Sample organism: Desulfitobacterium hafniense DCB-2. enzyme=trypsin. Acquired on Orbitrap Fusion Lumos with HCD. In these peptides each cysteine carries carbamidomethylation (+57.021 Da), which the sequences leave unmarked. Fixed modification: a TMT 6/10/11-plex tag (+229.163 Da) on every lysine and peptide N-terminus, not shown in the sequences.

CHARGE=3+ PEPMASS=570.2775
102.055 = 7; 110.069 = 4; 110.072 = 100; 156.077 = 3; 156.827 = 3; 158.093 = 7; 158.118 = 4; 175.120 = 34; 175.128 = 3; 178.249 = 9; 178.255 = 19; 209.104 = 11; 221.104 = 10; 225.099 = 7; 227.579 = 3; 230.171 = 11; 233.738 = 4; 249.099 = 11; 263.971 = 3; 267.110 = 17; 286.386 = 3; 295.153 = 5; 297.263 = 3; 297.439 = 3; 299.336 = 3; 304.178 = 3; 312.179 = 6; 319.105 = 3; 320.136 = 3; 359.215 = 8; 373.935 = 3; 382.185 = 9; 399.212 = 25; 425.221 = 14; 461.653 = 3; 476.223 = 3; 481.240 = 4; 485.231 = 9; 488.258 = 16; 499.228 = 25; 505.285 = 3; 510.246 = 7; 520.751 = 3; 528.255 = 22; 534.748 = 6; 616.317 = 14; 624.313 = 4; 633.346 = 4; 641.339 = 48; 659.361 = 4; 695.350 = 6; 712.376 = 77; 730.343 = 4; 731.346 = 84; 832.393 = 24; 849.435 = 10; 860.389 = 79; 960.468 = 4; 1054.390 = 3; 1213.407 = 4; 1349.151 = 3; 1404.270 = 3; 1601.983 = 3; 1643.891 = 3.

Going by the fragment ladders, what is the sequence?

With a charge of 3+, the precursor at m/z 570.2775 amounts to 1707.811 Da as a neutral molecule.

Start at 19.018 (water plus a proton) and follow the y series from the C-terminus:
y1 175.120: +156.102 = R
y2 312.179: +137.059 = H
y3 399.212: +87.033 = S
y4 528.255: +129.043 = E
y5 641.339: +113.084 = L/I
y6 712.376: +71.037 = A
y7 849.435: +137.059 = H
Between the last y ion and the whole peptide (MH+): 859.38 = a gap of unknown composition

b ions read from the N-terminal end; the starting point is a proton (1.007):
b1 359.215: +358.208 = E with the terminal +229.16
b2 488.258: +129.043 = E
b3 616.317: +128.059 = Q
b4 731.346: +115.029 = D
b5 860.389: +129.043 = E

The spectrum is assigned to EEQDEHALESHR, calculated mass 1707.802 Da. Caveat: nothing in these steps tells L from I.

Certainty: 0.99
Fragment ions: imm. E = 102.06, imm. H = 110.07, y1-NH3 = 158.09, y1 = 175.12, internal-HA = 209.10, internal-SH = 225.10, tag ion = 230.17, internal-EH-H2O = 249.10, internal-EH = 267.11, y2-NH3 = 295.15, y2 = 312.18, b1 = 359.22, y3-NH3 = 382.19, y3 = 399.21, y7²⁺ = 425.22, b2 = 488.26, b6²⁺ = 499.23, y4-H2O = 510.25, y4 = 528.26, b7²⁺ = 534.75, b3 = 616.32, y5-NH3 = 624.31, y5 = 641.34, y6-NH3 = 695.35, y6 = 712.38, b4 = 731.35, a5 = 832.39, y7 = 849.44, b5 = 860.39, y8-H2O = 960.47